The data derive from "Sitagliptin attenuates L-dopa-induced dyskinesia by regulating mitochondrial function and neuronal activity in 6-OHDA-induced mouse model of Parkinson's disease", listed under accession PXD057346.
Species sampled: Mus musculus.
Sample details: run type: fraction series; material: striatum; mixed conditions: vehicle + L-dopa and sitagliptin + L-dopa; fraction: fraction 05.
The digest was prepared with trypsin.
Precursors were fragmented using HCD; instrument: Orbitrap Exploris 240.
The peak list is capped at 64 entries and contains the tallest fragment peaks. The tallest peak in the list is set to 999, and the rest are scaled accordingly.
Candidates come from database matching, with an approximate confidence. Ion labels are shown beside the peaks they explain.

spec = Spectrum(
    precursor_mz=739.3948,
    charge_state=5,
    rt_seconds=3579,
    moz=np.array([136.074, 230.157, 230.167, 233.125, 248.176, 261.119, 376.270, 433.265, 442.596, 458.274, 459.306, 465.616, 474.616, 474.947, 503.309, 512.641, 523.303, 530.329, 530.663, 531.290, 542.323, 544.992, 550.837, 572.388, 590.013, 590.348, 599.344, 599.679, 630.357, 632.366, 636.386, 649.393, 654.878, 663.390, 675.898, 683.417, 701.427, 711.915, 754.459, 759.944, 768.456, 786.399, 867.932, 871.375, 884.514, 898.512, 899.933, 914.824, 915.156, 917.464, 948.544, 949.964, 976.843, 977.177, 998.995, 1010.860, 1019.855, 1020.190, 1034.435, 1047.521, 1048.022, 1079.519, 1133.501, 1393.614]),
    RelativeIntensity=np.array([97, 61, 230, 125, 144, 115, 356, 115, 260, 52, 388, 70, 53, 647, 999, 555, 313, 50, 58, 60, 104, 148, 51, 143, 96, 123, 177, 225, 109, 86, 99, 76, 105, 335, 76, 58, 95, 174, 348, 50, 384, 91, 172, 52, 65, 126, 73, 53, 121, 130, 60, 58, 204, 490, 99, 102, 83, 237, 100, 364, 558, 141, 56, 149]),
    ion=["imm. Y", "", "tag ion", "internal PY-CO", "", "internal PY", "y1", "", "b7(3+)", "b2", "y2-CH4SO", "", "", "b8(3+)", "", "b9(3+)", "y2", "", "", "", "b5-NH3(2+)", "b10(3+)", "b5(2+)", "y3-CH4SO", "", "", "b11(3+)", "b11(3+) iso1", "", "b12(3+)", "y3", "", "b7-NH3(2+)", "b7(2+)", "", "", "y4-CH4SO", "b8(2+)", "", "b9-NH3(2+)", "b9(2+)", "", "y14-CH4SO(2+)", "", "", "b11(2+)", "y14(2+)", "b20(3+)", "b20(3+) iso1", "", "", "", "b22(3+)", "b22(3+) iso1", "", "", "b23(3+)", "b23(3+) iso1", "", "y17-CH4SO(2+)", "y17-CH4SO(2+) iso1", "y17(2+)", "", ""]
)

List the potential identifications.
[TMT6plex]-IDREK[TMT6plex]PQPIPYVYGSRGPTEADELM[Oxidation]K[TMT6plex] [99%]

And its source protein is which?
Glucose-6-phosphate 1-dehydrogenase X (G6pdx, Q00612), residues 472 to 497.

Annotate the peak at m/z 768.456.
The signal at m/z 768.456 is annotated b9(2+): the first 9 residues (IDREKPQPI), charge 2+.